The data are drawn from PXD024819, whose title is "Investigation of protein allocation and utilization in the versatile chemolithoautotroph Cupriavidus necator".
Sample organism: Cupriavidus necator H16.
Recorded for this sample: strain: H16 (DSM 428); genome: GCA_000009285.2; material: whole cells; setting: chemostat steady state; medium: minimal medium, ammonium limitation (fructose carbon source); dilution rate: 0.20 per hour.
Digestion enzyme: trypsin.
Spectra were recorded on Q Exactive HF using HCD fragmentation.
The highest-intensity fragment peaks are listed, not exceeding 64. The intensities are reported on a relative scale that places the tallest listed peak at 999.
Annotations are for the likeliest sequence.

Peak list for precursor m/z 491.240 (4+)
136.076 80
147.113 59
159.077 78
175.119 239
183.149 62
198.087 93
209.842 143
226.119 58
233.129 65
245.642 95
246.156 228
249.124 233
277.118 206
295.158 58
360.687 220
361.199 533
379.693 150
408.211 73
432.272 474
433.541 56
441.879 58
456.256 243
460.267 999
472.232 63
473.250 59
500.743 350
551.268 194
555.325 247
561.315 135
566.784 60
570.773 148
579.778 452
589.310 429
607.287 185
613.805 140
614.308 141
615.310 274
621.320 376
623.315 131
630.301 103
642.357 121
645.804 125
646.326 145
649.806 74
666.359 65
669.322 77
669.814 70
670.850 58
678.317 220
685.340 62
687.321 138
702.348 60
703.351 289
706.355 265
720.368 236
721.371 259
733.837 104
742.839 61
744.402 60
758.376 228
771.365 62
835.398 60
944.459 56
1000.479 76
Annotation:
mz,ion
159.077,int GT
175.119,y1
245.642,y4 2+
246.156,y2
295.158,b5 2+
361.199,b3
379.693,y6 2+
432.272,a4
460.267,b4
472.232,y8 2+
473.250,y4-NH3
500.743,y9 2+
551.268,y10 2+
561.315,a5
570.773,y11-H2O 2+
579.778,y11 2+
589.310,b5
621.320,y5
630.301,y12 2+
646.326,b6
649.806,y13-H2O 2+
678.317,y14-H2O 2+
685.340,b7-H2O
687.321,y14 2+
703.351,b7
742.839,y15-H2O 2+
758.376,y6
944.459,b10-H2O
1000.479,y9
Interpretation: RFGVEGGTGTGGQHMPFAR
Probability: 99%
Modifications: none
Molecular formula: C84H128N28O25S
Calculated mass: 1960.9326 Da
Matched intensity: 59%
Cleavages seen: 14 of 18
Protein match: Endoribonuclease (H16_B1208, Q0K1X6)
Position in protein: 5-23
Taxon: Cupriavidus necator
Order taken from the database: R1-G3, G12-Q13, P16-F17